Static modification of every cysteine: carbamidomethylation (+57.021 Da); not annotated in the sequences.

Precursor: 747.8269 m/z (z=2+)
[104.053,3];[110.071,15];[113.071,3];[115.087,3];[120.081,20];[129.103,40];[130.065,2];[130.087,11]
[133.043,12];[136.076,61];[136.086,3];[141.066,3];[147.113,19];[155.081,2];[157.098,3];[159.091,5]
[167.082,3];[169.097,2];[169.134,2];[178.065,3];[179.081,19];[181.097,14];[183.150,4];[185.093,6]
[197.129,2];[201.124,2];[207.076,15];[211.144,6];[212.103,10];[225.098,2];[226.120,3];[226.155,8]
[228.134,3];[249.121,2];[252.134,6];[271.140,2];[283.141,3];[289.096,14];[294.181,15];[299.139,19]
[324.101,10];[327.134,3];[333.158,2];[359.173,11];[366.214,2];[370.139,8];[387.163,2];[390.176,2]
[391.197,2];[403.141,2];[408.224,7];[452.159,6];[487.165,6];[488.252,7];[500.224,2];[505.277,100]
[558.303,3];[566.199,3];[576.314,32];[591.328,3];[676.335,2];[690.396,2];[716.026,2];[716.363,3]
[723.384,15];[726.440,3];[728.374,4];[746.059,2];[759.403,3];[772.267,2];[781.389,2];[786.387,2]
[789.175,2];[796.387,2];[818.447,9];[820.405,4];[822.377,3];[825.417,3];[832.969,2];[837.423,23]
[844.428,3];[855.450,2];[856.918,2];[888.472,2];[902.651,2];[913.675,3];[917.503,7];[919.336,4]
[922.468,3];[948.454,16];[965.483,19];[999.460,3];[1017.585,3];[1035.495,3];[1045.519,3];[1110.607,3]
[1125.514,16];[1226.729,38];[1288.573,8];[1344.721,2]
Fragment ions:
* 147.113 = y1
* 294.181 = y2
* 408.224 = y3
* 505.277 = y4
* 576.314 = y5
* 723.384 = y6
* 837.423 = y7
* 965.483 = y8
* 1125.514 = y9
* 1288.573 = y10
* 207.076 = b1
* 370.139 = b2
* 772.267 = b5
* 919.336 = b6
* 129.103 = y1-H2O
* 130.087 = y1-NH3
* 391.197 = y3-NH3
* 488.252 = y4-NH3
* 820.405 = y7-NH3
* 948.454 = y8-NH3
* 179.081 = a1
* 169.097 = internal AP
* 212.103 = internal PN
* 283.141 = internal APN
* 289.096 = internal CQ
* 324.101 = internal YC
* 333.158 = internal NFA
* 359.173 = internal PNF
* 390.176 = internal QNF
* 403.141 = internal CQN
* 452.159 = internal YCQ
* 566.199 = internal YCQN
* 120.081 = imm. F
* 133.043 = imm. C(cam)
* 136.076 = imm. Y
Sequence: [+43.0058]-YYCQNFAPNFK
Posterior probability: 0.99
PTMs: carbamylation on the N-terminus | Calculated mass: 1493.6398 Da | Precursor mass error: -0.4 ppm | Source protein: Nucleus accumbens-associated protein 1 (NACC1, Q96RE7) | Neutral mass: 1493.639 Da

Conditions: Material from Homo sapiens was analysed. Recorded for this sample: strain: U2OS; treatment: hydroxyurea; time: 24 h; extract: His10-SUMO-2 conjugate purification (denaturing). The protease here was trypsin. Tandem mass spectra were obtained by HCD.